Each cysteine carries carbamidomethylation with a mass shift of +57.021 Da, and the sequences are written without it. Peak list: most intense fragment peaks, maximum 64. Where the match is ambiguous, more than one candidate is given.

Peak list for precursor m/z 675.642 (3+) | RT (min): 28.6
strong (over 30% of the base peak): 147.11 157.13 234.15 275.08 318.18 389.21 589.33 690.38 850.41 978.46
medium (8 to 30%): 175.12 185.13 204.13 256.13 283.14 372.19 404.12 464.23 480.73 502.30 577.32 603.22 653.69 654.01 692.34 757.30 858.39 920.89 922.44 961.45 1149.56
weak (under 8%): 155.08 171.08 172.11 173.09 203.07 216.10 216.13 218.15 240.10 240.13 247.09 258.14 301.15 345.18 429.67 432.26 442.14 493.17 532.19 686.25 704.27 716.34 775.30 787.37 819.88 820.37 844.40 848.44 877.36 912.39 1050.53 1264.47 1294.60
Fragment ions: y1 = 147.11 | y2 = 234.15 | y4 = 464.23 | y5 = 577.32 | y6 = 692.34 | y8 = 922.44 | y9 = 1050.53 | y11 = 1294.60 | y14^2+ = 819.88 | y16^2+ = 920.89 | b2 = 185.13 | y2-H2O = 216.13 | y3-H2O = 345.18 | y3-H2O^2+ = 173.09 | y16-NH3^2+ = 912.39 | a2 = 157.13
Match: AISDTNEDEKTEDITESK (prob. 0.99)
Mods: none
Calculated mass: 2023.9070 Da
Bonds covered: 10 of 17
Taxon: Dreissena polymorpha
Order not shown by the fragments: A1-I2, S3-D4, T5-E7, D8-E9, T11-E12, T15-E16

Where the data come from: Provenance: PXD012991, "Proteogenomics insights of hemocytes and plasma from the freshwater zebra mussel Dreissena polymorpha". Taxon: Dreissena polymorpha. The sample was digested using trypsin. The data come from Q Exactive.